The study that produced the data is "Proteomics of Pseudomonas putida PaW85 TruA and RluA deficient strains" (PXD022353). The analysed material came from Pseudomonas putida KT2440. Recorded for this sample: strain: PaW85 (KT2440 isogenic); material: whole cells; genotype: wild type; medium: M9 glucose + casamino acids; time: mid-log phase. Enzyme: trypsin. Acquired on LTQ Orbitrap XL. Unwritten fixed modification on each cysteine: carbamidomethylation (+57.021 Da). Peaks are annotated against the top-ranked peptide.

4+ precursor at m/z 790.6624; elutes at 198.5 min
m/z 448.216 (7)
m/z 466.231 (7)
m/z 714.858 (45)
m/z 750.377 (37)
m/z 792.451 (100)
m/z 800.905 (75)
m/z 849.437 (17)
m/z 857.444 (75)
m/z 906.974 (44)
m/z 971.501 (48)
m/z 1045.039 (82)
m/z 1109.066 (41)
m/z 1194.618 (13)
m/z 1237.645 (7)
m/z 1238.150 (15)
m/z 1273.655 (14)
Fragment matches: y13++ = 714.858, y14++ +A = 750.377, y15++ +T = 800.905, y16++ +L = 857.444, y17++ +V = 906.974, y18++ +E = 971.501, y19++ +F = 1045.039, y20++ +Q = 1109.066, y23++ +SGL = 1237.645, y23++ 13C = 1238.150
Top hit: EGITTLASGLQFEVLTAGEGAKPTREDNVR, probability 90%
Mods: none | Chemical formula: C135H223N39O48 | Error: -0.1 ppm | Share of listed intensity explained: 75% | Protein's organism: Pseudomonas putida | Stretches of unproven order: E1-A7, S8-L10, G18-R30